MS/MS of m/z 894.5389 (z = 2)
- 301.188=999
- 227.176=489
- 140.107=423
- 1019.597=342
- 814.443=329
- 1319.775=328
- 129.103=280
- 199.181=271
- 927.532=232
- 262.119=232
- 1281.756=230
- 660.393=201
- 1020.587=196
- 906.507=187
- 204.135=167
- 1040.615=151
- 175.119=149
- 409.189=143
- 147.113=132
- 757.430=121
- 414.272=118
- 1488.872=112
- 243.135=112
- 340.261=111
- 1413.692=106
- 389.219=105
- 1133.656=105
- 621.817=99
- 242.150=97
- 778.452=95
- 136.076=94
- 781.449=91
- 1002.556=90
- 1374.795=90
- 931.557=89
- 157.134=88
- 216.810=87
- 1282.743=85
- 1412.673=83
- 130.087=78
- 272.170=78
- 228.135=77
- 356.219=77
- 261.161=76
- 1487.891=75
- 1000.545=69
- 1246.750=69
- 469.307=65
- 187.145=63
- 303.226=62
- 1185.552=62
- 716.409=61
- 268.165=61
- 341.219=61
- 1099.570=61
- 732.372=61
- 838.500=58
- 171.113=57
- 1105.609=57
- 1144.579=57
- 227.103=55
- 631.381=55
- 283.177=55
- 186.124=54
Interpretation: ILLEPYKYLLQLPGK [99%]
Monoisotopic mass: 1787.0597 Da
Share of listed intensity explained: 54%
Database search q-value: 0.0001
Protein match: Geranylgeranyl pyrophosphate synthase (GGPS1, O95749)
Measured neutral mass: 1787.063 Da
Annotated peaks: {"y1-H2O+": 129.10, "y1-NH3+": 130.09, "Y immonium": 136.08, "y1+": 147.11, "y2-H2O+": 186.12, "a2+": 199.18, "y2+": 204.14, "int(EP)": 227.10, "b2+": 227.18, "int(LQ)": 242.15, "int(LE)": 243.14, "int(LPG)": 268.17, "y3-H2O+": 283.18, "y3+": 301.19, "b3+": 340.26, "int(LLE)": 356.22, "int(PYK)": 389.22, "y4+": 414.27, "b4+": 469.31, "y11++": 660.39, "y12-NH3++": 716.41, "int(PYKYLL)": 778.45, "y13++": 781.45, "y8+": 931.56, "b8-H2O+": 1002.56, "b8+": 1020.59, "b9+": 1133.66, "b10+": 1246.75, "y11+": 1319.78, "b11+": 1374.80, "b12+": 1487.89}

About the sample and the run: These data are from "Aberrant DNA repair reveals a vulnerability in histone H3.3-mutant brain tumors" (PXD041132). Sample organism: Homo sapiens. Protein digestion was performed with trypsin. The instrument was Q Exactive HF, and the fragmentation method was HCD.